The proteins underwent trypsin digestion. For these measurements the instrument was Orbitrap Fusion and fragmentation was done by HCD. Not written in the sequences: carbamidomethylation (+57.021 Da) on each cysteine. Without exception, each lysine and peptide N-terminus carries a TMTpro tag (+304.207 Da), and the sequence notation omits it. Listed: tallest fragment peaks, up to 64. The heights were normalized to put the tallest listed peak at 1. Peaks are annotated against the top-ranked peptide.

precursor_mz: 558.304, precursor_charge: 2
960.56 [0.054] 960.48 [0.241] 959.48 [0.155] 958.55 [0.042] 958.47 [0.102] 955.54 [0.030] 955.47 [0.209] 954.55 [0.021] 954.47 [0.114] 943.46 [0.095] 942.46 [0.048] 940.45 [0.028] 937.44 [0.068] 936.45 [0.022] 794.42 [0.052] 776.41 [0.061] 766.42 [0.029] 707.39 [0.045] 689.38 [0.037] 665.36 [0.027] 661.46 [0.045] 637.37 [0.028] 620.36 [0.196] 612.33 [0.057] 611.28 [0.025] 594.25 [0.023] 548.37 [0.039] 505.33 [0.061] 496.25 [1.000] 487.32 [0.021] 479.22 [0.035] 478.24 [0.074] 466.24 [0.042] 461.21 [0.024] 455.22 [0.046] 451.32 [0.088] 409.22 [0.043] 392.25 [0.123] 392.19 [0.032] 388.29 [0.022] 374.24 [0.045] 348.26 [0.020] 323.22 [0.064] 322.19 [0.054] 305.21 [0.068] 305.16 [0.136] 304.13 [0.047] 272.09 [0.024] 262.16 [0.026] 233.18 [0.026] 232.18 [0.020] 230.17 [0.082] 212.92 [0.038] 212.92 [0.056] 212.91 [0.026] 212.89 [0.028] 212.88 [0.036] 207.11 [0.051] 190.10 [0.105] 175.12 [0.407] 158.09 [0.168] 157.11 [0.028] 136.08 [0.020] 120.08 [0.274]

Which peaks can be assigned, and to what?
496.25 y4 | 175.12 y1 | 120.08 imm F | 620.36 b3 | 158.09 y1-NH3 | 305.16 y2-NH3 | 392.25 b1 | 478.24 y4-H2O | 305.21 whole tag | 505.33 b2 | 776.41 b5-H2O | 322.19 y2 | 794.42 b5 | 707.39 b4 | 409.22 y3 | 689.38 b4-H2O | 479.22 y4-NH3 | 392.19 y3-NH3 | 766.42 a5 | 157.11 y1-H2O | 611.28 y5 | 594.25 y5-NH3 | 487.32 b2-H2O

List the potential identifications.
1. SIDSSFR | confident, 99%

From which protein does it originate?
Heat shock protein family A (Hsp70) member 12B (Hspa12b, A0A8I5Y935), residues 276 to 282 (not unique: other genes encoding it, 2).